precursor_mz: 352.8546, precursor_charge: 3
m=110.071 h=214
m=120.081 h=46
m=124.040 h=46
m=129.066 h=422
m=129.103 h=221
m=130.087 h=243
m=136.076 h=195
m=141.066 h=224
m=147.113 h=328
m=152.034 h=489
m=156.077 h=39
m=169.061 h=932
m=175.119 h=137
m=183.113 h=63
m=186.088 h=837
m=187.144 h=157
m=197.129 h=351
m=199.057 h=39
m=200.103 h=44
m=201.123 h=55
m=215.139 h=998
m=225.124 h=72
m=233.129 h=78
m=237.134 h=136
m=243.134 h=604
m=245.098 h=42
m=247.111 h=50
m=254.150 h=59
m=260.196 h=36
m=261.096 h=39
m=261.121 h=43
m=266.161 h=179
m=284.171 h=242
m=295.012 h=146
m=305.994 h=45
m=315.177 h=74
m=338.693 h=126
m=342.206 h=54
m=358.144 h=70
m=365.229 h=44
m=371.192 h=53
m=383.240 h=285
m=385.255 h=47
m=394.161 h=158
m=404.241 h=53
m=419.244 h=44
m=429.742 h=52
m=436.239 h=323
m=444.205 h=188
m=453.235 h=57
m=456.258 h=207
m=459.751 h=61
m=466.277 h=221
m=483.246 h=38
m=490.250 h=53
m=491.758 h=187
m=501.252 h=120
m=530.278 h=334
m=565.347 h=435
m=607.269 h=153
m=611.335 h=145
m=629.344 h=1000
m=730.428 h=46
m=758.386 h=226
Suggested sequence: GQLEVM(ox)VHK [99%]
Molecular formula: C45H77N13O14S
Theoretical neutral mass: 1055.5434 Da
Matched intensity: 65%
Bond coverage: 7 of 8
Protein: Leucine-rich repeat and coiled-coil domain-containing protein 1 (LRRCC1, Q9C099)
Location: 487-495
Species: Homo sapiens
Neutral mass: 1055.542 Da
Residues whose order the peaks leave open: G1-Q2
Annotated peaks: {"imm. H": 110.071, "y1-H2O": 129.103, "y1-NH3": 130.087, "y1": 147.113, "b2-NH3": 169.061, "b2": 186.088, "LE-CO internal": 215.139, "LE-H2O internal": 225.124, "VH internal": 237.134, "LE internal": 243.134, "VM(ox) internal": 247.111, "y2-H2O": 266.161, "y2": 284.171, "y5++": 315.177, "y3-H2O": 365.229, "QLE internal": 371.192, "y3": 383.240, "y7-CH4SO++": 404.241, "y7++": 436.239, "y4-CH4SO": 466.277, "y8-NH3++": 491.758, "y4": 530.278, "y5-CH4SO": 565.347, "y5": 629.344, "y6": 758.386}

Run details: Species of origin: Homo sapiens. Digestion protease: trypsin. Ions fragmented via HCD.